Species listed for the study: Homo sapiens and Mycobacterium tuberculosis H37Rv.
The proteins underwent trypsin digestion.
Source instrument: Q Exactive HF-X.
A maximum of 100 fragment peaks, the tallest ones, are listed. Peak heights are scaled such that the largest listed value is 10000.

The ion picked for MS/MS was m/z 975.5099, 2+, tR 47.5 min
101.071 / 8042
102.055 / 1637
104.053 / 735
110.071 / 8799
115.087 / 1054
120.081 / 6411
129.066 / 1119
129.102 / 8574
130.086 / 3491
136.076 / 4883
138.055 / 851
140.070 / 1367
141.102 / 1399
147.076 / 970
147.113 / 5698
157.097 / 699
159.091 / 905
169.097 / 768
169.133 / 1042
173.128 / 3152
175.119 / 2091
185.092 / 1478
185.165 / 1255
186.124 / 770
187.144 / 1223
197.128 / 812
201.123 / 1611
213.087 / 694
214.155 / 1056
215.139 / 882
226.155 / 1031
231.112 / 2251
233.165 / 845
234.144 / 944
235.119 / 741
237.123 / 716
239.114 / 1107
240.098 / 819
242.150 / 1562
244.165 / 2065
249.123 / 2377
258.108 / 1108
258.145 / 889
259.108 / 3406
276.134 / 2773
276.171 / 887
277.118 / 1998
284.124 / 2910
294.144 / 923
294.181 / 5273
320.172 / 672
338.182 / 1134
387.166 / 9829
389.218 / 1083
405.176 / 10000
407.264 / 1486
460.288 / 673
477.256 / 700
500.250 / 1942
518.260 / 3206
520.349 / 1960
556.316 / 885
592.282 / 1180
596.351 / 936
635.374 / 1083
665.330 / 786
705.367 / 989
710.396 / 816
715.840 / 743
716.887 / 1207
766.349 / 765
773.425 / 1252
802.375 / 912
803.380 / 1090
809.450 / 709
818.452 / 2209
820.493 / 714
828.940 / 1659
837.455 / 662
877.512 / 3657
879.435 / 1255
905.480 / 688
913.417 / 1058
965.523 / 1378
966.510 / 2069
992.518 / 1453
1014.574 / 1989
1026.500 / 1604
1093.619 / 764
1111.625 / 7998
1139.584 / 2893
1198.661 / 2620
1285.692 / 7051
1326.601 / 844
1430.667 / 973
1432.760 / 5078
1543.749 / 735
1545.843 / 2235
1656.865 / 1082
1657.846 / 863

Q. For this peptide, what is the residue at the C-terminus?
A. Lysine, K.

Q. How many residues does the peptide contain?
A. 16 residues long.

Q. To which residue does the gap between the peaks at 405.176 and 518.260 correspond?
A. With a residue mass of 113.084, leucine or isoleucine (L/I) matches the gap of 113.084.

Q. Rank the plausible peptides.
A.
  EFQLFSSPHGK[+57.0215]DLLFK: probable

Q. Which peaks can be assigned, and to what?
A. Imm-Q (101.07) | a1+ (102.06) | Imm-H (110.07) | Imm-F (120.08) | y1-H2O+ (129.10) | y1-NH3+ (130.09) | y1+ (147.11) | int(SP-CO) (157.10) | int(SP) (185.09) | int(QL-CO) (214.16) | int(PH) (235.12) | int(QL) (242.15) | a2+ (249.12) | b2-H2O+ (259.11) | int(FQ) (276.13) | y2-H2O+ (276.17) | b2+ (277.12) | y2+ (294.18) | b3-H2O+ (387.17) | int(FQL) (389.22) | b3+ (405.18) | y3+ (407.26) | int(PHGK[+57.0215]) (477.26) | b4-H2O+ (500.25) | b4+ (518.26) | y4+ (520.35) | y9++ (556.32) | int(PHGK[+57.0215]D) (592.28) | y5+ (635.37) | b5+ (665.33) | int(PHGK[+57.0215]DL) (705.37) | b12++ (715.84) | y12++ (716.89) | y13++ (773.43) | y6+ (820.49) | y14-NH3++ (828.94) | y14++ (837.46) | y7+ (877.51) | prec-H2O++ (966.51) | y8+ (1014.57) | y9-H2O+ (1093.62) | y9+ (1111.63) | y10+ (1198.66) | y11+ (1285.69) | b12+ (1430.67) | y12+ (1432.76) | b13+ (1543.75) | y13+ (1545.84)